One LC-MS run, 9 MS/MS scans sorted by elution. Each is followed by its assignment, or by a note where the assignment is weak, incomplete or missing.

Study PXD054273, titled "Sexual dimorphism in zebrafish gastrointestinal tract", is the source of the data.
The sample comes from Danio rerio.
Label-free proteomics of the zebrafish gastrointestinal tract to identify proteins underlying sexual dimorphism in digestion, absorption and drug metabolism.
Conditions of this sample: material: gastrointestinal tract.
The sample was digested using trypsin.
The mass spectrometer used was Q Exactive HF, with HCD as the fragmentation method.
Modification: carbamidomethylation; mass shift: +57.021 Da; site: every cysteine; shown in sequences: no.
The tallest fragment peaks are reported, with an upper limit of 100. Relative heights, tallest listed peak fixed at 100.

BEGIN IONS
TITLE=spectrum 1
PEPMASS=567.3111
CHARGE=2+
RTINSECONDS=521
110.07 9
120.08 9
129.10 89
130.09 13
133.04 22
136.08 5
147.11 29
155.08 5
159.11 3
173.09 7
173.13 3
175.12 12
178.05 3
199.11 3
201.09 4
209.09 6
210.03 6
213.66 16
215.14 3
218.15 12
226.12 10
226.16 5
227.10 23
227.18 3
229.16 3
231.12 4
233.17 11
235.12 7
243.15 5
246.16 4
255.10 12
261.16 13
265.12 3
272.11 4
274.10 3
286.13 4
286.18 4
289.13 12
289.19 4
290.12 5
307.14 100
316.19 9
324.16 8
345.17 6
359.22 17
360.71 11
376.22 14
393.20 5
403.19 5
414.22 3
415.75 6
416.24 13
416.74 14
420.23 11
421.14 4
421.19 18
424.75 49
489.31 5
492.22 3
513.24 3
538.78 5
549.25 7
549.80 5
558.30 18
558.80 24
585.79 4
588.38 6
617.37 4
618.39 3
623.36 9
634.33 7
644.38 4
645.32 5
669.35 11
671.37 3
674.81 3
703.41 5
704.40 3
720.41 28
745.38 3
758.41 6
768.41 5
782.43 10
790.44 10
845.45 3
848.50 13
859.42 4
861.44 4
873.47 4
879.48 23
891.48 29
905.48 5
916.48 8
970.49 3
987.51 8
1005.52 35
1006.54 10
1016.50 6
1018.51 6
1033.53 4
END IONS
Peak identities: {"y1 +K": 147.11, "y2 +A": 218.15, "y3 +A": 289.19, "y4 +S": 376.22, "y5 +I": 489.31, "y6 +V": 588.38, "y8 +SD": 790.44, "y9 +T": 891.48, "y10 +N": 1005.52, "b2 +KN": 243.15, "b6": 645.32, "b7 +I": 758.41, "b9 +SA": 916.48, "b10 +A": 987.51, "y1-H2O": 129.10, "y1-NH3": 130.09, "y6-NH3 2+": 286.18, "y9-H2O": 873.47, "b2-NH3": 226.12, "b5-NH3 2+": 265.12, "b8-H2O 2+": 414.22, "b10-NH3": 970.49, "parent-NH3 2+": 558.80, "int(TSDV)": 403.19}
First choice: KNTSDVISAAK
Conf.: 99%
Calculated mass: 1132.6088 Da
Protein: Catenin alpha-1 (ctnna1, Q9PVF8)
Organism: Danio rerio
Termini: one end was not made by the enzyme

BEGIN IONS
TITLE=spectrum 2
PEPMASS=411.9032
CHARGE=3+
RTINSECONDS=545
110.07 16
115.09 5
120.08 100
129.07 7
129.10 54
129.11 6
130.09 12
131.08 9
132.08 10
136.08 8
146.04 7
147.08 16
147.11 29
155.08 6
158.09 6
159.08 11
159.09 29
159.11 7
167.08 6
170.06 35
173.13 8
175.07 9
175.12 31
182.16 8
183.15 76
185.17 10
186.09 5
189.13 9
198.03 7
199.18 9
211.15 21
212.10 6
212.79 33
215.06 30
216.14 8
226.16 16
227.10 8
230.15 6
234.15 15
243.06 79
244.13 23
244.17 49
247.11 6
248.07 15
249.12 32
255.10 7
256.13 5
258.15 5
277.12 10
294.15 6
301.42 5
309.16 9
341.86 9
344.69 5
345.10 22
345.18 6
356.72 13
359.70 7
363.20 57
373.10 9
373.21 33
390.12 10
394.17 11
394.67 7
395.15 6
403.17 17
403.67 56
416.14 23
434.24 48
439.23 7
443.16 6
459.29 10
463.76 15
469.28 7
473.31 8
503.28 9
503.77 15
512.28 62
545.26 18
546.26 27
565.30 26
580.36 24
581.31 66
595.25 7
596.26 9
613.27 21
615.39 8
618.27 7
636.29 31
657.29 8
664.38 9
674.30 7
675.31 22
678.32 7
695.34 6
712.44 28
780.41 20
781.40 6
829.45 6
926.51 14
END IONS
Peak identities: {"y1 +K": 147.11, "y2 +P": 244.17, "y4 +TK": 473.31, "y7 +NNQ": 829.45, "y8 +P": 926.51, "y8 2+": 463.76, "y9 2+ +P": 512.28, "y9 3+": 341.86, "b2 +PL": 211.15, "y1-H2O": 129.10, "y1-NH3": 130.09, "y2-H2O": 226.16, "y9-H2O 2+": 503.28, "y9-NH3 2+": 503.77, "a2": 183.15}
First choice: PLPPNNQTKPK
Conf.: 99%
Calculated mass: 1232.6877 Da
Protein: NAD(P)H dehydrogenase [quinone] 1 (nqo1, A0A2R8PW65)
Organism: Danio rerio

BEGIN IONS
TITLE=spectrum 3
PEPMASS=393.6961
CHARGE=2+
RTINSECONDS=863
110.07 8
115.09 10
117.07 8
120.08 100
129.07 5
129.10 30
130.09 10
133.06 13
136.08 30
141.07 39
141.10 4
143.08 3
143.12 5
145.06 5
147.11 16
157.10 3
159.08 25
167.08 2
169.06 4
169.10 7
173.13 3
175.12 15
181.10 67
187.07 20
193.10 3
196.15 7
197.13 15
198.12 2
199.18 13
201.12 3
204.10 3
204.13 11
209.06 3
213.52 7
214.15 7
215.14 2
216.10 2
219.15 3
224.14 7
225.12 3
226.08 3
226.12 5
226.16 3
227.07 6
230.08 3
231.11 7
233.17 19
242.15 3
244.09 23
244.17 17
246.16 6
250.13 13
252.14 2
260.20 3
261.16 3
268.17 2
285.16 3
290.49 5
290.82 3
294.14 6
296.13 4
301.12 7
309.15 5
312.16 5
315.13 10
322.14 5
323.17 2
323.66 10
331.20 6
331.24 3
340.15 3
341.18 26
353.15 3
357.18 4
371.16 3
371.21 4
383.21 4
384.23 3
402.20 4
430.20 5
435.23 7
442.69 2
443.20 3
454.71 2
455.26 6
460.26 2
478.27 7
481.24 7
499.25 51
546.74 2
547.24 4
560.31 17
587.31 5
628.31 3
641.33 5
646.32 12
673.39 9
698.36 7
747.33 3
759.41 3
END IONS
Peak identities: {"y1 +K": 147.11, "y2 +P": 244.17, "y3 +S": 331.20, "y4 +F": 478.27, "y5 +Y": 641.33, "y6 +G": 698.36, "b2 +SG": 145.06, "y1-H2O": 129.10, "y1-NH3": 130.09, "y2-H2O": 226.16, "y4-H2O": 460.26, "a2": 117.07, "imm F": 120.08, "imm Y": 136.08}
First choice: SGYFSPK isolated at M+1
Conf.: 95%
Calculated mass: 784.3756 Da
Protein: Alpha-1,4 glucan phosphorylase (pygl, Q5RKM9)
Organism: Danio rerio

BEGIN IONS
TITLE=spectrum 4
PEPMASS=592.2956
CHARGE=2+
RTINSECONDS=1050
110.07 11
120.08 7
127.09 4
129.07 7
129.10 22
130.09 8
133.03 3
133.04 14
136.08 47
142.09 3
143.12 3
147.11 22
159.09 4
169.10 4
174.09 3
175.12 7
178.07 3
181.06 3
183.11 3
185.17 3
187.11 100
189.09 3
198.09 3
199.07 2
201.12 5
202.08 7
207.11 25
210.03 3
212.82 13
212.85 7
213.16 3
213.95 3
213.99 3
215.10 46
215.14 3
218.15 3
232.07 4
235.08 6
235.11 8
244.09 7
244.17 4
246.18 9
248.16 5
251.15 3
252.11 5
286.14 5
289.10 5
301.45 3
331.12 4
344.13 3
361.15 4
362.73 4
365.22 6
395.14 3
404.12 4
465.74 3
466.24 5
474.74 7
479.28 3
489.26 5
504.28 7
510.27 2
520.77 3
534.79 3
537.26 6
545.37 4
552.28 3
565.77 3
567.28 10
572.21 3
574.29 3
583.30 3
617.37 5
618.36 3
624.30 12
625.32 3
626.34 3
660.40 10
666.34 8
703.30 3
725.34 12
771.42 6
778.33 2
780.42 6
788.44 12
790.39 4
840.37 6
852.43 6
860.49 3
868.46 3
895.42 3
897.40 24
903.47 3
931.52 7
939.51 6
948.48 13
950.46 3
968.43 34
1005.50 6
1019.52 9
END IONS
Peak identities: {"y1 +K": 147.11, "y2 +V": 246.18, "y5 +SVI": 545.37, "y6 +D": 660.40, "y7 +Q": 788.44, "y8 +C": 948.48, "y8 2+": 474.74, "y9 +A": 1019.52, "y9 2+": 510.27, "b2 +YA": 235.11, "b3 +C": 395.14, "y1-H2O": 129.10, "y1-NH3": 130.09, "y7-NH3": 771.42, "y8-H2O 2+": 465.74, "y8-NH3 2+": 466.24, "a2": 207.11, "int(QDS)": 331.12, "int(CQD)": 404.12, "imm C(cam)": 133.04, "imm Y": 136.08}
First choice: YACQDSVIVK isolated at M+1
Conf.: 99%
Calculated mass: 1181.5751 Da
Protein: Uncharacterized protein muc5.2 (muc5.2, A0AB32TF33)
Organism: Danio rerio

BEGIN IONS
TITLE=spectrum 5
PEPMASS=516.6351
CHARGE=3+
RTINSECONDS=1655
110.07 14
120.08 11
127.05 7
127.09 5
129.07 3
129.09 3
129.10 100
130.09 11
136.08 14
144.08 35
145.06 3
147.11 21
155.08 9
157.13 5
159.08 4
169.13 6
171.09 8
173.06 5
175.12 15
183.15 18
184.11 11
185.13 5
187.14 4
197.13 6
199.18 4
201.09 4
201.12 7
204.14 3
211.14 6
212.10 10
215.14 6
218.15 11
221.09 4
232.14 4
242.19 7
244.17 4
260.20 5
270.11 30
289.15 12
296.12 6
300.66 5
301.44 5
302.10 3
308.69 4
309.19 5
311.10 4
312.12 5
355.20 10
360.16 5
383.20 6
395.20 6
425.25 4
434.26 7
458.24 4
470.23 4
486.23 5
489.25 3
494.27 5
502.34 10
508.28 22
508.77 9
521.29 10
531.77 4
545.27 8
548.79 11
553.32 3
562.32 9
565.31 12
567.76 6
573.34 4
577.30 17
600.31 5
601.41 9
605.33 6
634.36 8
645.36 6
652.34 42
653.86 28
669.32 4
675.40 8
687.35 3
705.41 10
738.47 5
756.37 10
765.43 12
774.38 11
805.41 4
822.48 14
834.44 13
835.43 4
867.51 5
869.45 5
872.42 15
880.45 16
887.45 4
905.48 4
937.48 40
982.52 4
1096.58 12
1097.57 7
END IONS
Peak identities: {"y1 +R": 175.12, "y4 +TII": 502.34, "y5 +V": 601.41, "y6 +H": 738.47, "y7 +E": 867.51, "y7 2+": 434.26, "y8 +D": 982.52, "y9 +N": 1096.58, "y9 2+": 548.79, "y10 2+ +I": 605.33, "y11 2+ +P": 653.86, "b2 +LK": 242.19, "y7-H2O 2+": 425.25, "y11-NH3 2+": 645.36, "b4-NH3 2+": 218.15, "b10-H2O 2+": 565.31, "imm H": 110.07}
First choice: LKPINDEHVTIIR
Conf.: 99%
Calculated mass: 1546.8831 Da
Protein: Carboxypeptidase B (cpb1, F1QJN9)
Organism: Danio rerio
Termini: one end was not made by the enzyme

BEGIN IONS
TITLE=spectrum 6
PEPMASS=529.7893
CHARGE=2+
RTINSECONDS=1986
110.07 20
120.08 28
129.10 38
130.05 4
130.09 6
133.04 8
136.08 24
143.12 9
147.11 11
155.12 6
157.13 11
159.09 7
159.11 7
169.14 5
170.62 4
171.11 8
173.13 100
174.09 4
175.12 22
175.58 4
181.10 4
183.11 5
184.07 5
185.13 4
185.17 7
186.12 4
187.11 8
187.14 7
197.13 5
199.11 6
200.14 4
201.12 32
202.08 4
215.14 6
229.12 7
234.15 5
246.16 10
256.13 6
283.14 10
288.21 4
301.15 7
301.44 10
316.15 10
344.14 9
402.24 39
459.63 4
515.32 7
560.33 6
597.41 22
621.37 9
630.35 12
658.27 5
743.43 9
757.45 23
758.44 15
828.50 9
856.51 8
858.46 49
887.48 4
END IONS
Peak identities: {"y1 +K": 147.11, "y2 +S": 234.15, "y4 +PA": 402.24, "y5 +L": 515.32, "y6 +D": 630.35, "y7 +L": 743.43, "y8 +D": 858.46, "b2 +TV": 201.12, "b3 +D": 316.15, "y1-H2O": 129.10, "y1-NH3": 130.09, "b2-H2O": 183.11, "a2": 173.13, "int(PAS)": 256.13, "int(DLD)": 344.14}
First choice: TVDLDLPASK
Conf.: 99%
Calculated mass: 1057.5655 Da
Protein: Acid ceramidase (asah1b, Q6PH71)
Organism: Danio rerio
Termini: one end was not made by the enzyme

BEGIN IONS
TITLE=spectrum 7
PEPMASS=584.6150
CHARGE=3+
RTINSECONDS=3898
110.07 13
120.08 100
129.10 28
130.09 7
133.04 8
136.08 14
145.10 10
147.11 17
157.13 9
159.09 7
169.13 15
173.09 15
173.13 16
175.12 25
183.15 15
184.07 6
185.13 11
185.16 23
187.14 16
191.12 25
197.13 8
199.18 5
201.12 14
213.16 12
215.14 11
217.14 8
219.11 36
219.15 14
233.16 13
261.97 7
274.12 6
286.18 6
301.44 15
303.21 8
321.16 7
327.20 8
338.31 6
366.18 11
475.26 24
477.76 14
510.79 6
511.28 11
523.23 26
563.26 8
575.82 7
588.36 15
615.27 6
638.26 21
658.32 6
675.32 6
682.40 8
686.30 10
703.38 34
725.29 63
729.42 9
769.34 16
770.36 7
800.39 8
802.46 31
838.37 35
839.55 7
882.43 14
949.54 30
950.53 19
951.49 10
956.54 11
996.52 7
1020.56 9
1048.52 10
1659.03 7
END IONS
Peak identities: {"y1 +R": 175.12, "y4 +STC": 523.23, "y5 +D": 638.26, "y6 +S": 725.29, "y7 +L": 838.37, "y9 +PI": 1048.52, "b7": 800.39, "b5-NH3": 615.27, "b6-NH3": 686.30, "a2": 217.14, "imm C(cam)": 133.04}
First choice: LMCLNAPILSDSTCR isolated at M+1
Conf.: 99%
Calculated mass: 1749.8212 Da
Protein: trypsin (prss1, Q561Z7)
Organism: Danio rerio

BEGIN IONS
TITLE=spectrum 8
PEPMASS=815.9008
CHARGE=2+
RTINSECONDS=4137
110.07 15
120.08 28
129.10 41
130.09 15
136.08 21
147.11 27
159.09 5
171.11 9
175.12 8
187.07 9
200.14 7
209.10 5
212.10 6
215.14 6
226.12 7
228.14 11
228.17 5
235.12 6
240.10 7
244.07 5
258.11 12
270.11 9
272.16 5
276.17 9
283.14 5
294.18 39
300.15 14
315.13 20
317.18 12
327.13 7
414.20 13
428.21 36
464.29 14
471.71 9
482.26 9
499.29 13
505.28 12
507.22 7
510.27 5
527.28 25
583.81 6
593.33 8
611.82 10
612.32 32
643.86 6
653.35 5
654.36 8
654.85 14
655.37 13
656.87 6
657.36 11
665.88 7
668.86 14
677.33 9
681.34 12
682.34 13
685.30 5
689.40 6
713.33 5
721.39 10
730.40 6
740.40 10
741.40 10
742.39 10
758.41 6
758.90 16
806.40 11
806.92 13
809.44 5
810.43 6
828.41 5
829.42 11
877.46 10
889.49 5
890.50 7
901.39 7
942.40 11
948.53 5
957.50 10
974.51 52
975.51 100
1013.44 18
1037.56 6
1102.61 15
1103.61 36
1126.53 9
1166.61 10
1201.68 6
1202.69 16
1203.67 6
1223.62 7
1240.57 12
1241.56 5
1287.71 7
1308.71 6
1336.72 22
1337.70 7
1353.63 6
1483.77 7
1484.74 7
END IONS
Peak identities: {"y1 +K": 147.11, "y4 +NLM": 505.28, "y6 +AI": 689.40, "y13": 1483.77, "y13 2+": 742.39, "b6": 713.33, "b8 +ND": 942.40, "b9 +A": 1013.44, "b10 +I": 1126.53, "b11 +N": 1240.57, "y1-H2O": 129.10, "y1-NH3": 130.09, "b2-H2O": 244.07}
First choice: M(ox)NLE(-h2o)QVNDAINLMK
Conf.: 25%
Also possible: M(ox)NLEQVND(-h2o)AINLMK (15%)

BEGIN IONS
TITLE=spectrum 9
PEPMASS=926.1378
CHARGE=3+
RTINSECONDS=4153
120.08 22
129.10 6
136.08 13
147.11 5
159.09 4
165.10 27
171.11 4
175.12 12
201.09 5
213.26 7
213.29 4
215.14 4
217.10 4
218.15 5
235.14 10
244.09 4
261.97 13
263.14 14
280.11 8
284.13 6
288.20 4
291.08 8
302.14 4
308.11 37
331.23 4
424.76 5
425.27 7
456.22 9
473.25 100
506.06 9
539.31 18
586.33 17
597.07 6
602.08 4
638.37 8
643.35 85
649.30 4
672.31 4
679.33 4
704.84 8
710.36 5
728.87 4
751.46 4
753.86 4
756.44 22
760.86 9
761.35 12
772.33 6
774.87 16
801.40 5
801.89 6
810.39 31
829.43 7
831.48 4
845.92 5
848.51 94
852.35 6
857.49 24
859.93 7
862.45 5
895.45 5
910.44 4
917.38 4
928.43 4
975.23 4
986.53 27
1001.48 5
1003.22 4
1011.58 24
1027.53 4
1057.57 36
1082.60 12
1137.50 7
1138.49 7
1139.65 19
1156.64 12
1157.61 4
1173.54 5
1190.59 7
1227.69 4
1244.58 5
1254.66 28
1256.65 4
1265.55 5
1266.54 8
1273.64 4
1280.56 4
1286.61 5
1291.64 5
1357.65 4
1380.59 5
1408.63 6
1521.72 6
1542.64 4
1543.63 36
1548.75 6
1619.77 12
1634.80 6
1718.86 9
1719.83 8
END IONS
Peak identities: {"y1 +R": 175.12, "y4 +PSN": 473.25, "y5 +I": 586.33, "y6 +G": 643.35, "y7 +L": 756.44, "y8 +T": 857.49, "y9 +E": 986.53, "y10 +A": 1057.57, "y11 +V": 1156.64, "y12 +A": 1227.69, "b2 +VY": 263.14, "b7": 829.43, "b9 +PT": 1027.53, "b10 +Y": 1190.59, "b11 +T": 1291.64, "b12 2+ +Q": 710.36, "b13 +E": 1548.75, "b13 2+": 774.87, "b14 +A": 1619.77, "b14 2+": 810.39, "b15 +V": 1718.86, "b15 2+": 859.93, "b16 2+ +A": 895.45, "y4-NH3": 456.22, "b10-NH3": 1173.54, "b11-H2O": 1273.64, "b14-H2O 2+": 801.40, "b14-NH3 2+": 801.89, "b18-H2O 2+": 1001.48, "a2": 235.14, "int(AV)": 171.11, "int(EA)": 201.09, "int(TL)": 215.14, "int(AET-H2O)": 284.13, "int(AET)": 302.14, "imm Y": 136.08}
First choice: VYLSTQHPTYTQEAVAETLGIPSNR isolated at M+1
Conf.: 99%
Calculated mass: 2774.3875 Da
Protein: Aldehyde oxidase 6 (aox6, F1Q5R8)
Organism: Danio rerio